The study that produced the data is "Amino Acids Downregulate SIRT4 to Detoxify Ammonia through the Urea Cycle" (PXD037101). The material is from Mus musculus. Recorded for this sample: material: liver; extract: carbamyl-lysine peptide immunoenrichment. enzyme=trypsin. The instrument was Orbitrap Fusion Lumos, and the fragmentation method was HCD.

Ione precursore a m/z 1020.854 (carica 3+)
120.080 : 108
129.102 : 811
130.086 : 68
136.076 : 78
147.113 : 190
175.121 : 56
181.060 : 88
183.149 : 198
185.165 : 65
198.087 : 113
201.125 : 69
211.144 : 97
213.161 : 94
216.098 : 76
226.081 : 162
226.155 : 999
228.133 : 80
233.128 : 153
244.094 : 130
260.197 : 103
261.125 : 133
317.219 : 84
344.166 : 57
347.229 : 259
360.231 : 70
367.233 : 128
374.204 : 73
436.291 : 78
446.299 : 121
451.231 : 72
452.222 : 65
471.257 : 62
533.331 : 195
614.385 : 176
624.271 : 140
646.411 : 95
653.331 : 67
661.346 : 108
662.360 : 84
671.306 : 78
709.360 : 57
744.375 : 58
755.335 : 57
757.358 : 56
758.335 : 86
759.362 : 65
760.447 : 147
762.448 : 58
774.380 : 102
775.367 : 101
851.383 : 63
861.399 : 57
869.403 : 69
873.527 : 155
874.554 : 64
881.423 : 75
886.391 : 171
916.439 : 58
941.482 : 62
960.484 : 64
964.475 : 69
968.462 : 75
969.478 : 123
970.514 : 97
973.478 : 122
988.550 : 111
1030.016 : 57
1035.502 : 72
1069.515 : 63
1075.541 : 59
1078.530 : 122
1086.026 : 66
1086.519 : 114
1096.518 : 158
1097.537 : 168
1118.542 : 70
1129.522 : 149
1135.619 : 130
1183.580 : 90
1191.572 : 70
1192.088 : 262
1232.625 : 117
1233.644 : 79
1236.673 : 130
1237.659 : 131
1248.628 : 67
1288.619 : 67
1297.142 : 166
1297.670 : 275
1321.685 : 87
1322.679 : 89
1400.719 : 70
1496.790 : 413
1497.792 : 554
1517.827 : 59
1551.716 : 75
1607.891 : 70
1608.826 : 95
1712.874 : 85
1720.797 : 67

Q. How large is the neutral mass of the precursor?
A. A neutral mass of 3059.540 Da follows from (m/z − 1.00728) × 3.

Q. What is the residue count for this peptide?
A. Residue count: 26.

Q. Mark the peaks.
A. 120.08 -> immonium F, 129.10 -> y1-H2O, 130.09 -> y1-NH3, 136.08 -> immonium Y, 147.11 -> y1, 216.10 -> a2, 226.08 -> b2-H2O, 244.09 -> b2, 260.20 -> y2, 347.23 -> y3, 374.20 -> int. LPY, 436.29 -> int. PKPL, 446.30 -> y4, 451.23 -> b4-H2O, 452.22 -> b4-NH3, 471.26 -> int. PLPY, 533.33 -> y5, 646.41 -> y6, 662.36 -> b6-NH3, 744.38 -> int. PLPYLC[Carbamidomethyl], 760.45 -> y7, 774.38 -> b13-NH3++, 873.53 -> y8, 988.55 -> y9, 1135.62 -> y10, 1191.57 -> y20++, 1236.67 -> y11, 1400.72 -> y24-NH3++, 1496.79 -> y13, 1497.79 -> y13 isotope

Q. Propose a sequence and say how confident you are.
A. QDPKPLPYLC[Carbamidomethyl]HSQPYTFDINLSVSLK
Est. probability: 99%
Close rivals: nothing close

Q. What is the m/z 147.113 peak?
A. You are looking at y1 at m/z 147.113, which corresponds to the last residue (K), charge 1+.